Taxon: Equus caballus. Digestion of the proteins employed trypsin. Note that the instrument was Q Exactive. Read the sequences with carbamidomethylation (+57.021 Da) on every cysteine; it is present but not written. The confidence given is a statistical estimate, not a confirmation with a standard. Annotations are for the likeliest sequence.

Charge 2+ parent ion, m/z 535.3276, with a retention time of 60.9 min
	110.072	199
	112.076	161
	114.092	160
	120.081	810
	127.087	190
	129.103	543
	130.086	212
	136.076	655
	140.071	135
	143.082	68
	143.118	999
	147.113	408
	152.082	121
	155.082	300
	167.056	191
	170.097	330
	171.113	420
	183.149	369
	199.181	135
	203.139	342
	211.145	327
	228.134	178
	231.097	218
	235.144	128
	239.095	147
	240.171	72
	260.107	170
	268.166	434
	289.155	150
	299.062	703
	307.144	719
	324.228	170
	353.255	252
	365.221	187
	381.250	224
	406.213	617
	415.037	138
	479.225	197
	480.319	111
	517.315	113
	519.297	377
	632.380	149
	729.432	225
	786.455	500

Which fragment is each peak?
a2 = 143.118, y2 = 307.144, y3 = 406.213, y1-18 = 129.103, y7 = 786.455, internal-IGP = 268.166, b2 = 171.113, y1 = 147.113, y4 = 519.297, y6 = 729.432, internal-LIGP = 381.250, y1-17 = 130.086, y6(2+) = 365.221, internal-PLI = 324.228, y5 = 632.380

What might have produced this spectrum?
GLIGPLIVCK [very likely]

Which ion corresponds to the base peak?
m/z 143.118, ion a2, the first 2 residues (GL), charge 1+, minus CO.